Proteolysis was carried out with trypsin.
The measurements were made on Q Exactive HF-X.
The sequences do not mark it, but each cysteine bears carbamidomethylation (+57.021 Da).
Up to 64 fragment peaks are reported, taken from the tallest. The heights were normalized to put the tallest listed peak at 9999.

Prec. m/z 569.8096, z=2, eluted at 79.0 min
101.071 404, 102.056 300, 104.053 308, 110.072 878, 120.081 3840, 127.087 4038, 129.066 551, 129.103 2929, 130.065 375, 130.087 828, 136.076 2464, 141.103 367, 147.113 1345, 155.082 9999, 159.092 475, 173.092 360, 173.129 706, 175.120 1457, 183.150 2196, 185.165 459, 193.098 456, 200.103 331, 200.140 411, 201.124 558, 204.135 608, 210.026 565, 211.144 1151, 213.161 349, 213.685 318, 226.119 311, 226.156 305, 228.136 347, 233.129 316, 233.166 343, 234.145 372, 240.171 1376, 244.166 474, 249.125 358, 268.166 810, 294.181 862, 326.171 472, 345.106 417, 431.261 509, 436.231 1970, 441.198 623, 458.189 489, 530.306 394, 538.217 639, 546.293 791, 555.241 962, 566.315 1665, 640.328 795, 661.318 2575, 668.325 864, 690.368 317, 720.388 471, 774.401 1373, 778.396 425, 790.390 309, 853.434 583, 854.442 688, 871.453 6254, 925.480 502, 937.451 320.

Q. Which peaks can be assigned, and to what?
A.
mz,ion
147.113,y1 +K
204.135,y2 +G
431.261,y4 +NL
546.293,y5 +D
661.318,y6 +D
774.401,y7 +I
871.453,y8 +P
436.231,y8²⁺
155.082,b2 +GP
268.166,b3 +I
129.103,y1-H2O
130.087,y1-NH3
127.087,a2
240.171,a3
183.150,internal PI-CO
200.140,internal NL-CO
211.144,internal PI
228.136,internal NL
326.171,internal PID
345.106,internal DDN
441.198,internal PIDD
458.189,internal IDDN
555.241,internal PIDDN
668.325,internal PIDDNL

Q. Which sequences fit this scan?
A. GPIPIDDNLGK, 99%

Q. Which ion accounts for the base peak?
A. m/z 155.082 is b2: the first 2 residues (GP), charge 1+.

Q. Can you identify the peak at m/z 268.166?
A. mz=268.166; ion=b3; description=the first 3 residues (GPI), charge 1+

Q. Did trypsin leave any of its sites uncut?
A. No, none.